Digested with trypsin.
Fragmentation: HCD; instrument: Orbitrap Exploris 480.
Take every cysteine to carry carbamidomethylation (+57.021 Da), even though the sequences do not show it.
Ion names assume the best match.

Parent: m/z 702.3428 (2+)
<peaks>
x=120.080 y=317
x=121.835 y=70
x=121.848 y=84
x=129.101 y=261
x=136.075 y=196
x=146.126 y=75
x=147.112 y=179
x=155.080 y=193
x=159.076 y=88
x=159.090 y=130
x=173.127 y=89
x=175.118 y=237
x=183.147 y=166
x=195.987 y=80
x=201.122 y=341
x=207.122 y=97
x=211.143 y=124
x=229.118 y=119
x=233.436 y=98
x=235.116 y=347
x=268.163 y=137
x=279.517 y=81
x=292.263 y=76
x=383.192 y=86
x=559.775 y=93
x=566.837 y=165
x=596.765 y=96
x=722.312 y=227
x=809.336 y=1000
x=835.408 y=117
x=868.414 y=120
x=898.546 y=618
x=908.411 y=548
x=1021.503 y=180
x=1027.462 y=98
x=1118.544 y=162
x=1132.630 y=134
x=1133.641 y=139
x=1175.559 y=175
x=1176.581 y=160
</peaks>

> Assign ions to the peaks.
175.118 y1 | 722.312 y6 | 809.336 y7 | 908.411 y8 | 1021.503 y9 | 1118.544 y10 | 559.775 y10++ | 1175.559 y11 | 229.118 b2 | 383.192 b4 | 201.122 a2 | 155.080 int GP | 159.076 int SA | 183.147 int PL-CO | 211.143 int PL | 268.163 int LGP

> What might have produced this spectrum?
DLGPLVSAEEM[Oxidation]AR - 99%

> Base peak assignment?
m/z 809.336, ion y7, the last 7 residues (SAEEMAR), charge 1+.

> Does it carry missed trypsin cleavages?
It has none.